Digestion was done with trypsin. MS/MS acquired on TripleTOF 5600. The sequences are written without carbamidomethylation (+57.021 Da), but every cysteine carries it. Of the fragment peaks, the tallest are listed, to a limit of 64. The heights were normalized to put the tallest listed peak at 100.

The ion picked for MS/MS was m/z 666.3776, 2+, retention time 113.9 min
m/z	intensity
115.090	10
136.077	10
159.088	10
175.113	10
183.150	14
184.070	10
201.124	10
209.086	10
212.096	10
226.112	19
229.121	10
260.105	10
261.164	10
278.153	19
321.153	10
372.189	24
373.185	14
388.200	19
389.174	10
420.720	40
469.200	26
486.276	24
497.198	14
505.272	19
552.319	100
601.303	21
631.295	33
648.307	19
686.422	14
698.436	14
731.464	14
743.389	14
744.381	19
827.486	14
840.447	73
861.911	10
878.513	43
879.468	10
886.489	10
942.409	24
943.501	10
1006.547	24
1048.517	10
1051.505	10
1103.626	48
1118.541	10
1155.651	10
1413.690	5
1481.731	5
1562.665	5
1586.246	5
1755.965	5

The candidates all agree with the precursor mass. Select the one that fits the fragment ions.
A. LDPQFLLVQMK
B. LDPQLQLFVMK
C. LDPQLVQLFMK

Candidate A. Per candidate, the matched b and y ions number 7 for A, 5 for B and 5 for C.

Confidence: high, 90%
Identified fragments:
- a2, 201.12
- b2, 229.12
- y2, 278.15
- internal PQF, 373.19
- y3-H2O, 388.20
- y4, 505.27
- y9++, 552.32
- b5, 601.30
- y7, 878.51
- y9, 1103.63